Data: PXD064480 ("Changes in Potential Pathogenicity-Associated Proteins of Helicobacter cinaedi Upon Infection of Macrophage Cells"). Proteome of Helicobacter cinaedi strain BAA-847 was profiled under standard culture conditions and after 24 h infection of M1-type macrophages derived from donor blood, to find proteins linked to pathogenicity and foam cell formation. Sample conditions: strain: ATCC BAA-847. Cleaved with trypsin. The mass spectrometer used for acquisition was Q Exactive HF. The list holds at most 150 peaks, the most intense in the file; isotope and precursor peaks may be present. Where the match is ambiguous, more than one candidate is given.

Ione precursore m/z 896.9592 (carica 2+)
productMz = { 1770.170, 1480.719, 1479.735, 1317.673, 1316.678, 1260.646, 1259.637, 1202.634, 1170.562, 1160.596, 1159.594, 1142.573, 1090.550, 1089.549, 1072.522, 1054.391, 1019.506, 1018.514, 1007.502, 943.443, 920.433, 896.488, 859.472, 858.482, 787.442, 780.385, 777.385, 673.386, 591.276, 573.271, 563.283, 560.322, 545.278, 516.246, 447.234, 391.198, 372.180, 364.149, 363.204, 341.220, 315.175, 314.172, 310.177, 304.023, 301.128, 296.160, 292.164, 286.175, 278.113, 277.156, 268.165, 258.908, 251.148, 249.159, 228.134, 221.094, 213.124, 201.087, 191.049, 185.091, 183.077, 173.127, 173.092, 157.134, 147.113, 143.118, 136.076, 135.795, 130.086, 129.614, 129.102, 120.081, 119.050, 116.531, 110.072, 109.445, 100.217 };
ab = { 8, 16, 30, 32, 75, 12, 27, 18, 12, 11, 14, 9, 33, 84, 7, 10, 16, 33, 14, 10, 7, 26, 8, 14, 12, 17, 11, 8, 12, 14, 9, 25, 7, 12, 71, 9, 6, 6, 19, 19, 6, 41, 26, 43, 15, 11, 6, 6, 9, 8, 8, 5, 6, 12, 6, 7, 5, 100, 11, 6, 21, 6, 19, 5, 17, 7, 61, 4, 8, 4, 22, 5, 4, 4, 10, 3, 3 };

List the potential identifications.
EALYGGIAC(+57.02)ANLLHYK
Probability correct: 0.99
Not ruled out: none

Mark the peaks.
147.113 [y_1 +K]; 310.177 [y_2 +Y]; 447.234 [y_3 +H]; 560.322 [y_4 +L]; 787.442 [y_6 +NL]; 858.482 [y_7 +A]; 1018.514 [y_8 +C(+57.02)]; 1089.549 [y_9 +A]; 545.278 [y_9 2+]; 1202.634 [y_10 +I]; 1316.678 [y_12 +GG]; 1479.735 [y_13 +Y]; 201.087 [b_2 +EA]; 314.172 [b_3 +L]; 591.276 [b_6 +YGG]; 129.102 [y_1-H2O]; 130.086 [y_1-NH3]; 292.164 [y_2-H2O]; 1072.522 [y_9-NH3]; 183.077 [b_2-H2O]; 296.160 [b_3-H2O]; 516.246 [b_5-H2O]; 573.271 [b_6-H2O]; 173.092 [a_2]; 286.175 [a_3]; 563.283 [a_6]; 221.094 [internal-YG]; 228.134 [internal-NL]; 249.159 [internal-LY-CO]; 251.148 [internal-LH]; 277.156 [internal-LY]; 278.113 [internal-YGG]; 301.128 [internal-HY]; 341.220 [internal-NLL]; 391.198 [internal-LYGG]; 110.072 [imm. H]; 136.076 [imm. Y]; 315.175 [b_3 iso1]; 1090.550 [y_9 iso1]; 1317.673 [y_12 iso1]

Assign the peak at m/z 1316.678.
At m/z 1316.678: y_12, corresponding to the last 12 residues (GGIACANLLHYK), charge 1+.

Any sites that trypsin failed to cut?
No, none.

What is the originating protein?
Exopolyphosphatase (ppx, A0AAI8QG52), residues 115 to 130.